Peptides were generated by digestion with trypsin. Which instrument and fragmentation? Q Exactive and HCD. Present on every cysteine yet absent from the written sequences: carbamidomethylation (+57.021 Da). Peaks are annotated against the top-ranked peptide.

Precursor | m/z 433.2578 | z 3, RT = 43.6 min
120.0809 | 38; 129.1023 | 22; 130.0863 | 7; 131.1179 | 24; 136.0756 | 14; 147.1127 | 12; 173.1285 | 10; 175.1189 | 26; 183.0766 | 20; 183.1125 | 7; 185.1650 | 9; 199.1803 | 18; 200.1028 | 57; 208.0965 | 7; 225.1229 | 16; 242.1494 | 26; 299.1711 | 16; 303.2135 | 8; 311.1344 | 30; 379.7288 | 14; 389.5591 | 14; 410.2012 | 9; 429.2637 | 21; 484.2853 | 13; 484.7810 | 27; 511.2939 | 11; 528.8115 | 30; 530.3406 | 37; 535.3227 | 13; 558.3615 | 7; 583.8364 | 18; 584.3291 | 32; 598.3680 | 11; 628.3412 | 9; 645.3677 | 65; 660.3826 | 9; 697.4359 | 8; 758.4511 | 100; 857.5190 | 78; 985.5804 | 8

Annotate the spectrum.
175.1189 [y1 +R] | 303.2135 [y2 +K] | 530.3406 [y4 +NL] | 645.3677 [y5 +D] | 758.4511 [y6 +L] | 379.7288 [y6 2+] | 857.5190 [y7 +V] | 429.2637 [y7 2+] | 985.5804 [y8 +Q] | 528.8115 [y9 2+ +A] | 242.1494 [b2 +IQ] | 628.3412 [y5-NH3] | 484.2853 [y8-H2O 2+] | 484.7810 [y8-NH3 2+] | 583.8364 [y10-H2O 2+] | 584.3291 [y10-NH3 2+] | 225.1229 [b2-NH3] | 200.1028 [internal-QA] | 299.1711 [internal-AQV]

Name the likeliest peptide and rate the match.
IQAQVLDNLKR
P(correct): 99%

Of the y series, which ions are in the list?
y1, y2, y4, y5, y6, y7, y8 and y9.

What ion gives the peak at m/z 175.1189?
m/z 175.1189 is identified as y1, representing the last residue (R), charge 1+.

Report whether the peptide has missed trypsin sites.
1 altogether: after K10.

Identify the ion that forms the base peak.
That peak, m/z 758.4511, is y6: the last 6 residues (LDNLKR), charge 1+.